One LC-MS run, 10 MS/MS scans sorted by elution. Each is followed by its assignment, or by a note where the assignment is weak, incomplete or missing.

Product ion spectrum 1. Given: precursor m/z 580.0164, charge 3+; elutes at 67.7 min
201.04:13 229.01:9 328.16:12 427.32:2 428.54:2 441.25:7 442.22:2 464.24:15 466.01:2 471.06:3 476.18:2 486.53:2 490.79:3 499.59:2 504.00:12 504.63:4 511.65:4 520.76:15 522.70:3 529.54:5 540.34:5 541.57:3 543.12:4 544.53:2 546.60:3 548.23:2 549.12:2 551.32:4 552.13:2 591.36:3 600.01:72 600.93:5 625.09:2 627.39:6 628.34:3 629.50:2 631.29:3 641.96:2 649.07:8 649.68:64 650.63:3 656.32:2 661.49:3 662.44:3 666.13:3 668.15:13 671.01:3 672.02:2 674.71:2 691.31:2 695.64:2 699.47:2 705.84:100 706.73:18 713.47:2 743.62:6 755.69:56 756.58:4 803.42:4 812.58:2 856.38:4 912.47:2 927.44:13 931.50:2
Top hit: DIVLVGGSTRIPKVQR
Estimated confidence: 90%
Labelled peaks:
705.84 y13++
600.01 y11++
649.68 y12++
755.69 y14++
201.04 a2+
328.16 b3+
504.00 y14+++
229.01 b2+
441.25 b4+
627.39 y5+
540.34 b5+
628.34 y5+ 13C
442.22 b4+ 13C

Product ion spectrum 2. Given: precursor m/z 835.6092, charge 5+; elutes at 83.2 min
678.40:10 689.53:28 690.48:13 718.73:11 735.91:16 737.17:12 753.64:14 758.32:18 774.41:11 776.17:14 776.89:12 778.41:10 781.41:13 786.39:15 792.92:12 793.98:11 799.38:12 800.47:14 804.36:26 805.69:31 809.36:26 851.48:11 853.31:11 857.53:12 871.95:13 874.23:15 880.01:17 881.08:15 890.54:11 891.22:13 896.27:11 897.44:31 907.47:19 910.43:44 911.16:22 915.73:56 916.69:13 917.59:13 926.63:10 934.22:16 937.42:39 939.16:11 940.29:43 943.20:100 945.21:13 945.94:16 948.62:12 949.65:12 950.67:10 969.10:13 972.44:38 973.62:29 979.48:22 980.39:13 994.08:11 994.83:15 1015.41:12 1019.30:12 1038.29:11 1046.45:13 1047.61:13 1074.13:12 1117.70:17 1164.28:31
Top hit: DGQSGRSKGYGYVDFETPEAAKAAVAAN(+0.98)GTKEIDGRMVNL
Estimated confidence: 70%
Labelled peaks:
1164.28 y23++
689.53 y6+
804.36 y7+
917.59 y8+
690.48 y6+ 13C
1046.45 y9+

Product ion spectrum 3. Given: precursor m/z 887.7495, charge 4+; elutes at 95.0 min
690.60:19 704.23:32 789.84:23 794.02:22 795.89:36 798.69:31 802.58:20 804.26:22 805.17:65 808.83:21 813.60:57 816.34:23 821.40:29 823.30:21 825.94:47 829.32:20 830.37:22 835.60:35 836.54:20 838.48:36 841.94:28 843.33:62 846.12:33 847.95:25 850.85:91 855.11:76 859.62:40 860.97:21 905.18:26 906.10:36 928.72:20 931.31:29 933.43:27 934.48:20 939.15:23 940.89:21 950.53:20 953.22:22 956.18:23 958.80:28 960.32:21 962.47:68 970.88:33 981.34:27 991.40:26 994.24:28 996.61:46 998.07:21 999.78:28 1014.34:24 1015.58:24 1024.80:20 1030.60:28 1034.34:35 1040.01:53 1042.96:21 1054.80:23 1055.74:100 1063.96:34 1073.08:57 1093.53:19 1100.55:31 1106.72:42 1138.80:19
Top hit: DKLKAERERGITIDIALWKFETPKYNVTVI isolated at M+1
Estimated confidence: 99%
Labelled peaks:
962.47 b17++
1034.34 y9+
933.43 y8+
905.18 y15++
934.48 y8+ 13C

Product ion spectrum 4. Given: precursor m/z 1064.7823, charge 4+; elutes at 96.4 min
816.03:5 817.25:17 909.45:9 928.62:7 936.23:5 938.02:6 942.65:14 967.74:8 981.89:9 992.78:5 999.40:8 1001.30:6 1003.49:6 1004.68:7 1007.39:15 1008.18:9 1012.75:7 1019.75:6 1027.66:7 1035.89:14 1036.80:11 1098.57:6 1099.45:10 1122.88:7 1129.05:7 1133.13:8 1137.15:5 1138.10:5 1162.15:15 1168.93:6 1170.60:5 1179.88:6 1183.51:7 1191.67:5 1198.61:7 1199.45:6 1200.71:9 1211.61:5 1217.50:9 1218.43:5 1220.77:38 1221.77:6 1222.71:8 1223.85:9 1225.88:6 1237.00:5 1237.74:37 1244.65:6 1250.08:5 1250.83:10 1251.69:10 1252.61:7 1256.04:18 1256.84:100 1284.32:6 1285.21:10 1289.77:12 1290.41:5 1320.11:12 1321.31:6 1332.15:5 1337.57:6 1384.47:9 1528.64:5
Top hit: DDC(+57.02)VGPEVEKAC(+57.02)KEAKGGEVILLENLRFHIEEEGSAKV isolated at M+1
Estimated confidence: 85%
Labelled peaks:
1256.04 y34+++
1320.11 y24++
1384.47 y25++
1200.71 b11+
1222.71 b32+++
1284.32 y23++
1001.30 b9+
1191.67 y21++

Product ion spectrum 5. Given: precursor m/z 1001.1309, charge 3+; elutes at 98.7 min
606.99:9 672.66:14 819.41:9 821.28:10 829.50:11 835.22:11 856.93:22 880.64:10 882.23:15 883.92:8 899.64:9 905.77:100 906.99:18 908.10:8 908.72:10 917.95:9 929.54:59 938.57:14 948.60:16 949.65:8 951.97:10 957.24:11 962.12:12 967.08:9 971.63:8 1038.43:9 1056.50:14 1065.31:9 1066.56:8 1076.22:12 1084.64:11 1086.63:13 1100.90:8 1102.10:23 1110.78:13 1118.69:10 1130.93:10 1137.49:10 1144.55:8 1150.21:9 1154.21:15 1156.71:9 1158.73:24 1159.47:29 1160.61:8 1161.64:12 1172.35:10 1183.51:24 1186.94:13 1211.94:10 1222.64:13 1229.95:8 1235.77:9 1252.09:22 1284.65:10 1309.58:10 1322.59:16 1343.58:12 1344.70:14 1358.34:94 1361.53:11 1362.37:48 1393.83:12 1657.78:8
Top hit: DALGSIMQNKYSEGYPGARYYGGNEFI isolated at M+1
Estimated confidence: 65%
Alternative assignments: DALGSIMQNKYSEGYPGAR(+0.98)YYGGNEFI, 10%
Labelled peaks for the leading candidate:
1183.51 b21++
1322.59 y23++
1222.64 y21++
1343.58 y12+
1361.53 b25++
829.50 b15++
1118.69 y9+
1211.94 b22++
1657.78 b15+

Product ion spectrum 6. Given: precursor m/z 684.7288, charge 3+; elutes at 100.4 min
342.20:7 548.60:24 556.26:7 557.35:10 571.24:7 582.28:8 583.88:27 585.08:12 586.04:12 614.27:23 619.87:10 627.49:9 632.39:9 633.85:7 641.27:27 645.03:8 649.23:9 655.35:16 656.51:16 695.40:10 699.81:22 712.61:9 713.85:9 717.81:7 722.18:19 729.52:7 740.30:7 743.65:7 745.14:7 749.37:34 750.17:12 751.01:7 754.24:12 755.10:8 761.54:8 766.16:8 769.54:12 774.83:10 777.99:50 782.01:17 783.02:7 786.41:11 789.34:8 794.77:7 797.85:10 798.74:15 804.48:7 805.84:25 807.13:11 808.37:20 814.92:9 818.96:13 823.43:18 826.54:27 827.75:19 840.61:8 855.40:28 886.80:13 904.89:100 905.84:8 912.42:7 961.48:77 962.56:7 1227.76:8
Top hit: DDIVLVGGSTRIPKVQELL
Estimated confidence: 99%
Labelled peaks:
904.89 b17++
961.48 b18++
749.37 y14++
855.40 y16++
641.27 b18+++
826.54 y7+
805.84 y15++
548.60 y9++ or b11-H2O++
614.27 b12++
699.81 y13++
655.35 b6+
769.54 b8+
557.35 b11++
556.26 b5+
729.52 y6+

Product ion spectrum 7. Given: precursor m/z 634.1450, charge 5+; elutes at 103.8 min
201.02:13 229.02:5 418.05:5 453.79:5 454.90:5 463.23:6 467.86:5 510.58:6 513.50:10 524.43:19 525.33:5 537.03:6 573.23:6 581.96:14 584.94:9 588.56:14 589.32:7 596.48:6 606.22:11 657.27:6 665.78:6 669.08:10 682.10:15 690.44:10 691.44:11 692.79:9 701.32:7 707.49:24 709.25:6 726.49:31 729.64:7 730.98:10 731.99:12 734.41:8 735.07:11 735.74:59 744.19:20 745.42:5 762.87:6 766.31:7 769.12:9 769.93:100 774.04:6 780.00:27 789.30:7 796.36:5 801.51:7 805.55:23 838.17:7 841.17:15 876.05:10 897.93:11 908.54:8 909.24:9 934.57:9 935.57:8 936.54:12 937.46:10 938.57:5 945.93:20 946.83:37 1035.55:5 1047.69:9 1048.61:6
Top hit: DILTVLEKHLIPN(+0.98)AASAESKVFYYKMKG
Estimated confidence: 45%
Alternative assignments: DILTVLEKHLIPNAASAESKVFYYKMKG isolated at M+1, 10%
A deamidated peptide is hard to tell from a heavier isotope of the unmodified one.
Labelled peaks for the leading candidate:
946.83 y17++
780.00 b14++
524.43 b5-H2O+
581.96 b10++
201.02 a2+
936.54 y7+
897.93 y16++
876.05 y23+++
669.08 y18+++ or b19+++
690.44 y11++
463.23 y4+
229.02 b2+
1035.55 y8+

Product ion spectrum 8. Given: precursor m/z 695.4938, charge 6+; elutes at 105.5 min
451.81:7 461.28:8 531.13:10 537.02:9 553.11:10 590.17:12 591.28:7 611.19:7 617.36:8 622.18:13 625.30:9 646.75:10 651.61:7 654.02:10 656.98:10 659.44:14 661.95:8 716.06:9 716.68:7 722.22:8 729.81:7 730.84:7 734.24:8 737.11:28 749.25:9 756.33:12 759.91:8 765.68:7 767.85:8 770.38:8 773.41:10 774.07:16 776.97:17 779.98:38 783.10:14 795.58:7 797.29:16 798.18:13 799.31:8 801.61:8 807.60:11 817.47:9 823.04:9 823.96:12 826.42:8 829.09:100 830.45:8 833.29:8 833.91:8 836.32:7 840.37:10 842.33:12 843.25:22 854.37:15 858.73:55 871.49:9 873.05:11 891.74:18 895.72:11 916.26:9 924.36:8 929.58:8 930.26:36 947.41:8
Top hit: DHC(+57.02)AKKLLPWMDGMFEADEAYFKIHGEPLFSSHM(+15.99)L isolated at M+1
Estimated confidence: 90%
Labelled peaks:
829.09 y21+++
779.98 y20+++
590.17 y5+
625.30 b10++
947.41 y8+
836.32 b7-NH3+

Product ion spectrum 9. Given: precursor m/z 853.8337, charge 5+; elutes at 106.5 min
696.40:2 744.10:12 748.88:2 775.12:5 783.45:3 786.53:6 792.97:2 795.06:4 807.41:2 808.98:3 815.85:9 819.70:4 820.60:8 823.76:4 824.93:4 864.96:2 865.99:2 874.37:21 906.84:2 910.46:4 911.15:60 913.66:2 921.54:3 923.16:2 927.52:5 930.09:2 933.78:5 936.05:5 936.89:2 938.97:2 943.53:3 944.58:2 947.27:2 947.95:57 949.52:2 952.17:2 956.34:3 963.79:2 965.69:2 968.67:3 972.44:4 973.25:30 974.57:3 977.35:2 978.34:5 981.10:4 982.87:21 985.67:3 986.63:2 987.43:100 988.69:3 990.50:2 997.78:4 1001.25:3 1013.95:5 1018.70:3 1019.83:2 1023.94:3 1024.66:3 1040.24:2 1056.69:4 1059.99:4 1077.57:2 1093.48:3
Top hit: DGFGTFFSETGQGKFVPRSIYVDLEPNVIDQVRTGPYK isolated at M+1
Estimated confidence: 85%
Labelled peaks:
744.10 y13++

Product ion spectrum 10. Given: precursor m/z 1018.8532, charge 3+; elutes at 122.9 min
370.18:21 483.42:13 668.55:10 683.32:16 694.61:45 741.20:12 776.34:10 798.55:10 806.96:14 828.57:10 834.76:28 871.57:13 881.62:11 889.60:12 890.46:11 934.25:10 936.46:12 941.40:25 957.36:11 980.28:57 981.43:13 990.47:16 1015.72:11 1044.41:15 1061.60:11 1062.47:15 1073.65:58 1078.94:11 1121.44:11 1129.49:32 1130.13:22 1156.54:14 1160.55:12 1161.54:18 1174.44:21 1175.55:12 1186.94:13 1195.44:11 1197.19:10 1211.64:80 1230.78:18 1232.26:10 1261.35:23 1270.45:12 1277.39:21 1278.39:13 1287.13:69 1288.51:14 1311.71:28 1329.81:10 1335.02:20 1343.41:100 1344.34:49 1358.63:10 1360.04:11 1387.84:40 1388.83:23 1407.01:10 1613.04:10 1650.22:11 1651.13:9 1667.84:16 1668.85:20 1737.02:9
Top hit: DAQAIKEASFVNIPVIALC(+57.02)DTDSILN(+0.98)HV
Estimated confidence: 90%
Labelled peaks:
1343.41 b25++
1287.13 b24++
980.28 b27+++ or y27+++
694.61 b13++
1387.84 b13+
1129.49 b21++
834.76 y15++
941.40 b18++
1388.83 b13+ 13C
370.18 y3+
1174.44 y10+
683.32 y6+
1667.84 y15+
1044.41 b10-NH3+
1156.54 y10-H2O+
1186.94 b22++
1175.55 y10+ 13C
1160.55 b11+
1078.94 b20++
1061.60 b10+
1358.63 y12+

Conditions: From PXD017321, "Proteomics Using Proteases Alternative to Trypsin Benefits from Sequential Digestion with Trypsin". Species sampled: Schizosaccharomyces pombe OY26. The study compares proteases alternative to trypsin (elastase, AspN, GluC, chymotrypsin, proteinase K), alone or in sequential digestion with trypsin, for protein identification and sequence coverage in fission yeast whole cell lysates. The runs deposited here are replicate digests of one lysate with AspN or GluC. Recorded for this sample: strain: oy26; material: whole cell lysate; extract: in-gel digest with AspN. Digest: Asp-N. Instrument = LTQ Orbitrap Elite; fragmentation = CID. Fragments were measured at unit resolution, so match them within 0.5 m/z.